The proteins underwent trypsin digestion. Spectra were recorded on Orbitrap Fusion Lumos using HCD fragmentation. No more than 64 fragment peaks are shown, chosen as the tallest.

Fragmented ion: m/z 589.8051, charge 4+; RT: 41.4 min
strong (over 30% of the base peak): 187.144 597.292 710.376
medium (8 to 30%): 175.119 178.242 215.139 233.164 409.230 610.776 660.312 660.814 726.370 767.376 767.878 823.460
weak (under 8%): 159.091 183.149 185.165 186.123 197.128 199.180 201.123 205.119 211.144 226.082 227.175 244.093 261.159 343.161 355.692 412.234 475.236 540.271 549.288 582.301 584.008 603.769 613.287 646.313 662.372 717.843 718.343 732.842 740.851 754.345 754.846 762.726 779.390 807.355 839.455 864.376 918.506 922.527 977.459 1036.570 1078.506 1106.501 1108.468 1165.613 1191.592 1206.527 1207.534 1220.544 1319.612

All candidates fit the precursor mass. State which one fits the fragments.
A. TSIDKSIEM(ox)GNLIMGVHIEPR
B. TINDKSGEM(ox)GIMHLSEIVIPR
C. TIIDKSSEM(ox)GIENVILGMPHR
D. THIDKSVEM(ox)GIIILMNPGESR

TIIDKSSEM(ox)GIENVILGMPHR, option C.

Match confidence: almost certain, 99%
Peak labels: 175.119 y1; 409.230 y3; 205.119 y3(2+); 540.271 y4; 597.292 y5; 710.376 y6; 355.692 y6(2+); 823.460 y7; 412.234 y7(2+); 922.527 y8; 1036.570 y9; 1165.613 y10; 215.139 b2; 1078.506 b10; 1191.592 b11; 660.814 b12(2+); 717.843 b13(2+); 767.376 b14(2+); 197.128 b2-18; 187.144 a2; 199.180 int(II-28); 226.082 int(EN-18); 227.175 int(II); 244.093 int(EN); 343.161 int(ENV); 718.343 b13(2+) iso1; 767.878 b14(2+) iso1